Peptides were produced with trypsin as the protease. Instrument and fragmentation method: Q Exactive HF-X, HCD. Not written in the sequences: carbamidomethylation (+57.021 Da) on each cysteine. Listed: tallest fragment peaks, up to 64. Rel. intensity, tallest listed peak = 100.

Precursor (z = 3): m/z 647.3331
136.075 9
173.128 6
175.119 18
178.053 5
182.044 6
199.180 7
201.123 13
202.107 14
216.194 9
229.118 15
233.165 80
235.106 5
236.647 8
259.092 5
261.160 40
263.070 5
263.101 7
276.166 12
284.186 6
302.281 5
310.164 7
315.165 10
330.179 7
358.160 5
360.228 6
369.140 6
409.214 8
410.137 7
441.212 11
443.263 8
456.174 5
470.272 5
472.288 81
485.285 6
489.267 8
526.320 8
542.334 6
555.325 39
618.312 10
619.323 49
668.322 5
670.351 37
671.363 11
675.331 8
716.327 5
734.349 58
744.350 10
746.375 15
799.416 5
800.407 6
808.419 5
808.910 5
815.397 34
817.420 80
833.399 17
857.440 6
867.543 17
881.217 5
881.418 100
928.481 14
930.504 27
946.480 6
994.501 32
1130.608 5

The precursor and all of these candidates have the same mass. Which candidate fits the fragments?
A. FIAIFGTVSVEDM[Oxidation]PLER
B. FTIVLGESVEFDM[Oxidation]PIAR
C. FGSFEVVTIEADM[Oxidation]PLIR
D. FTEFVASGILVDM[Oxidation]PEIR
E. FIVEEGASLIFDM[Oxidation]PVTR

Choose E, FIVEEGASLIFDM[Oxidation]PVTR.

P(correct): 0.99
Explained peaks:
* 175.119 = y1
* 276.166 = y2
* 472.288 = y4
* 236.647 = y4++
* 619.323 = y5
* 310.164 = y5++
* 734.349 = y6
* 881.418 = y7
* 441.212 = y7++
* 994.501 = y8
* 261.160 = b2
* 360.228 = b3
* 489.267 = b4
* 618.312 = b5
* 675.331 = b6
* 746.375 = b7
* 833.399 = b8
* 946.480 = b9
* 555.325 = y5-CH4SO
* 670.351 = y6-CH4SO
* 817.420 = y7-CH4SO
* 409.214 = y7-CH4SO++
* 930.504 = y8-CH4SO
* 815.397 = b8-H2O
* 928.481 = b9-H2O
* 233.165 = a2
* 173.128 = int. SL-CO
* 201.123 = int. SL
* 229.118 = int. VE
* 235.106 = int. FD-CO
* 259.092 = int. EE
* 263.070 = int. DM[Oxidation]
* 263.101 = int. FD
* 358.160 = int. VEE
* 410.137 = int. FDM[Oxidation]